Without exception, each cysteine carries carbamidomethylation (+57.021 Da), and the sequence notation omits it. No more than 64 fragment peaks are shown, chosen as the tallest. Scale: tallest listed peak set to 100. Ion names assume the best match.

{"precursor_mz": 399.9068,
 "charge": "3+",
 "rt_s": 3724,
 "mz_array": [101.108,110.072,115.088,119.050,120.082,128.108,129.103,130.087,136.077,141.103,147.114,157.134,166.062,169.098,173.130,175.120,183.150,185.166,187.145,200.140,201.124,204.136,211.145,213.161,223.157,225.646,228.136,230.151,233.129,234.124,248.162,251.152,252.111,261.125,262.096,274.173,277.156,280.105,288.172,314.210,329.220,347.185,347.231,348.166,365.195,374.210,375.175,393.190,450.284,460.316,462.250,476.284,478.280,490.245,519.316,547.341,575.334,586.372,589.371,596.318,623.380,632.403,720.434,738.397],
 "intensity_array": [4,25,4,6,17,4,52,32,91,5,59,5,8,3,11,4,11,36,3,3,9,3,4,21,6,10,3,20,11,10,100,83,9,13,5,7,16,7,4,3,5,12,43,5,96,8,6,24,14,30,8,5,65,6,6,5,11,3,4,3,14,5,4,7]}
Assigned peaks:
147.114 → y1
248.162 → y2
347.231 → y3
460.316 → y4
623.380 → y5
720.434 → y6
251.152 → b2
365.195 → b3
478.280 → b4
575.334 → b5
288.172 → b5 2+
738.397 → b6
129.103 → y1-H2O
130.087 → y1-NH3
230.151 → y2-H2O
329.220 → y3-H2O
347.185 → b3-H2O
348.166 → b3-NH3
223.157 → a2
450.284 → a4
547.341 → a5
173.130 → internal-VT-CO
183.150 → internal-LP-CO
185.166 → internal-LV-CO
200.140 → internal-NL-CO
201.124 → internal-VT
211.145 → internal-LP
213.161 → internal-LV
228.136 → internal-NL
233.129 → internal-PY-CO
252.111 → internal-HN
261.125 → internal-PY
277.156 → internal-YL
314.210 → internal-LVT
374.210 → internal-LPY
462.250 → internal-HNLP
101.108 → K immonium
110.072 → H immonium
136.077 → Y immonium
Peptide candidates:
  LHNLPYLVTK [0.99]
PTMs: none
Formula: C57H92N14O14
Calculated monoisotopic mass: 1196.6917 Da
Error: +5.7 ppm
Matched intensity: 85%
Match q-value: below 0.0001
Source protein: Large ribosomal subunit protein bL21m (CAALFM_C703000CA, A0A1D8PRA1)

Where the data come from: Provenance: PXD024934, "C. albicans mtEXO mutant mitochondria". Organism: Candida albicans. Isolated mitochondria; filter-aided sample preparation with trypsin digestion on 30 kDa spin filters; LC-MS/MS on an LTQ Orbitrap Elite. Sample conditions: material: isolated mitochondria; extract: FASP trypsin digest. Enzymatic digestion was performed using trypsin. Measured on LTQ Orbitrap Elite (HCD).